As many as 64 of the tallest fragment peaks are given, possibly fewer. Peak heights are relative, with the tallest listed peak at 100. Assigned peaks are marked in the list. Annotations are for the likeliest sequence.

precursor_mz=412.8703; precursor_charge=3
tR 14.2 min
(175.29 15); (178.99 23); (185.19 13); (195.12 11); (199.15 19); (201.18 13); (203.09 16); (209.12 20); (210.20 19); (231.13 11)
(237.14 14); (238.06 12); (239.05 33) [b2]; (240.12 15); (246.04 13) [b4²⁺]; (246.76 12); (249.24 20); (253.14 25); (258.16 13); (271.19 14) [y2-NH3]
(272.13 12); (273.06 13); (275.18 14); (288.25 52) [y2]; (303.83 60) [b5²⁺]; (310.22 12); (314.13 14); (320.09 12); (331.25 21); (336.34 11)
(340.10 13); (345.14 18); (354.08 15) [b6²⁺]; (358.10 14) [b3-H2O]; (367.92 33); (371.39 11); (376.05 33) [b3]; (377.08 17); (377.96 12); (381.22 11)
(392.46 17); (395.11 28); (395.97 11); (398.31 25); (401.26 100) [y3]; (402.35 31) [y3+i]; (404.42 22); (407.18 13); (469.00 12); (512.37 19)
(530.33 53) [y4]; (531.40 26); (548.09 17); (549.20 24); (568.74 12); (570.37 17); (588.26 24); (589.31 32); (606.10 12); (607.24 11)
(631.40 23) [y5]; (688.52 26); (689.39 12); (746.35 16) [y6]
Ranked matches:
* THHN(+0.98)DTELIR	90%
Modifications: deamidation on N4; Elemental formula: C51H81N17O19; Monoisotopic mass: 1235.5895 Da; Mass error: -0.3 ppm; Intensity explained: 35%; Cleavages seen: 7 of 9; Source protein: GMP synthase [glutamine-hydrolyzing] (Gmps, Q3THK7); Location: 390-399; Protein's organism: Mus musculus; Neutral mass: 1235.589 Da

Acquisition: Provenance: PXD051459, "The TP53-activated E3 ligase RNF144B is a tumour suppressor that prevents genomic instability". This one is from Mus musculus. Sample conditions: material: oncogene-expressing (E1A, HRas G12V) mouse embryonic fibroblasts; genotype: Rnf144b knockdown (shRNA); medium: DMEM with 10% FBS. Digest: trypsin. Acquisition details: instrument Orbitrap Eclipse, fragmentation HCD. Fragment m/z values are accurate only to about 0.5.